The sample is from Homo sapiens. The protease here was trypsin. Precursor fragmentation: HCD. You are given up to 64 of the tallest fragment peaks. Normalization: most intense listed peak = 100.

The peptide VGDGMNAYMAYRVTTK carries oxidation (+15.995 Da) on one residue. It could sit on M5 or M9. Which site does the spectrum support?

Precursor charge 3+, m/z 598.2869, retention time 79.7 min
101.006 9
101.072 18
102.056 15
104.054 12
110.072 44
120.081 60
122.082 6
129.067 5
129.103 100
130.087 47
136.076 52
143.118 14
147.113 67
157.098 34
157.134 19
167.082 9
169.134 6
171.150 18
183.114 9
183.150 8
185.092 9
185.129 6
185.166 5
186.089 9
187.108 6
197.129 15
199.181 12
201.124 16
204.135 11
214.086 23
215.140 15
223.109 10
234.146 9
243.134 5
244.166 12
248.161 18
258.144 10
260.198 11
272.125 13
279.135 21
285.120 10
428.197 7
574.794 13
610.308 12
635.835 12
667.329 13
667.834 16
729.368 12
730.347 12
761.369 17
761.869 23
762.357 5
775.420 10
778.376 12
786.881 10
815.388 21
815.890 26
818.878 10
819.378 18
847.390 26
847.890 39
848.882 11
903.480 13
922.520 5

The modification is placed on M9, which gives VGDGMNAYM[Oxidation]AYRVTTK. The evidence from y9^2+ at 574.794, y10^2+ at 610.308 and y11^2+ at 667.329 fits M9 and not M5.

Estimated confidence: very high
Fragment annotation: {"y1 +K": 147.113, "y2 +T": 248.161, "y9^2+": 574.794, "y10^2+ +A": 610.308, "y11^2+ +N": 667.329, "y13^2+ +GM": 761.369, "y14^2+ +D": 818.878, "y15^2+ +G": 847.390, "b2 +VG": 157.098, "b3 +D": 272.125, "y1-NH3": 130.087, "y13-CH4SO^2+": 729.368, "y14-CH4SO^2+": 786.881, "y15-CH4SO^2+": 815.388, "a2": 129.103, "M immonium": 104.054, "Y immonium": 136.076, "y11^2+ isotope": 667.834, "y13^2+ isotope": 761.869, "y15-CH4SO^2+ isotope": 815.890, "y14^2+ isotope": 819.378, "y15^2+ isotope": 847.890}